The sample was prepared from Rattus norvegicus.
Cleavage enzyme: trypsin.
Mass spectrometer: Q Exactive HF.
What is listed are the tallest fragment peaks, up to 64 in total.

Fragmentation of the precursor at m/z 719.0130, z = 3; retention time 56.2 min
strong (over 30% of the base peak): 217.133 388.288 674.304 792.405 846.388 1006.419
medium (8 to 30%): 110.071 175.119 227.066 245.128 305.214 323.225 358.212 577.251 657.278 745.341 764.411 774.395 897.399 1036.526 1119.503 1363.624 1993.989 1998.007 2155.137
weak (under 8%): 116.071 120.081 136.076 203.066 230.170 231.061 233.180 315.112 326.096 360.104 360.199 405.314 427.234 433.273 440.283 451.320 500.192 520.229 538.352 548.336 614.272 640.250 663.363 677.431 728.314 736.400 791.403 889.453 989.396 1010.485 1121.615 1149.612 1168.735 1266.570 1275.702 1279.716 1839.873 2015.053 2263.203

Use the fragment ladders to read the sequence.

The precursor at m/z 719.0130, charge 3+, has a neutral mass of 2154.017 Da.

y ions, from the C-terminus, starting at water plus a proton (19.018):
y1 175.119: +156.101 = R
y3 360.199: +185.080 = a gap that may be A + N, or G + Q (this step gives no order)
y4 520.229: +160.030 = C(+57.02)
y5 577.251: +57.022 = G
y6 674.304: +97.053 = P
y7 745.341: +71.037 = A
y8 846.388: +101.047 = T
y9 1006.419: +160.031 = C(+57.02)
y10 1119.503: +113.084 = L/I
y11 1266.570: +147.067 = F
y12 1363.624: +97.054 = P
Final y -> MH+: 791.40 = a stretch of undetermined residues

b ladder, starting at 1.007 for a proton, read from the N-terminus:
b ion 360.104: +359.097 = a stretch of undetermined residues
b ion 792.405: +432.301 = K(+304.21)
b ion 889.453: +97.048 = P
b ion 1036.526: +147.073 = F
b ion 1149.612: +113.086 = L/I

These steps get as far as [359.097 Da]K[TMTpro]PFLC[Carbamidomethyl]TAPGC[Carbamidomethyl][185.080 Da]R, leaving the gaps open. Leu and Ile weigh the same, so both are written L.

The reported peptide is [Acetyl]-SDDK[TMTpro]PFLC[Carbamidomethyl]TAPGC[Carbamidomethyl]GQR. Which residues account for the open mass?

Gap 359.097 -> [Acetyl]-SDD (359.096)
Gap 185.080 -> GQ (185.080)
Whole peptide: calculated 2154.016 Da, measured 2154.017.

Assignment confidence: 0.99
Fragment ions:
120.081,immonium F
175.119,y1
203.066,int. DD-CO
217.133,int. PF-CO
227.066,b2-H2O
231.061,int. DD
245.128,int. PF
305.214,intact tag
315.112,int. PGC[Carbamidomethyl]
358.212,int. PFL
360.104,b3
360.199,y3
500.192,int. PGC[Carbamidomethyl]GQ
520.229,y4
548.336,int. DK[TMTpro]
577.251,y5
657.278,y6-NH3
663.363,int. DDK[TMTpro]
674.304,y6
677.431,int. K[TMTpro]PF
728.314,y7-NH3
745.341,y7
764.411,a4
774.395,b4-H2O
792.405,b4
846.388,y8
889.453,b5
989.396,y9-NH3
1006.419,y9
1036.526,b6
1119.503,y10
1121.615,a7
1149.612,b7
1266.570,y11
1363.624,y12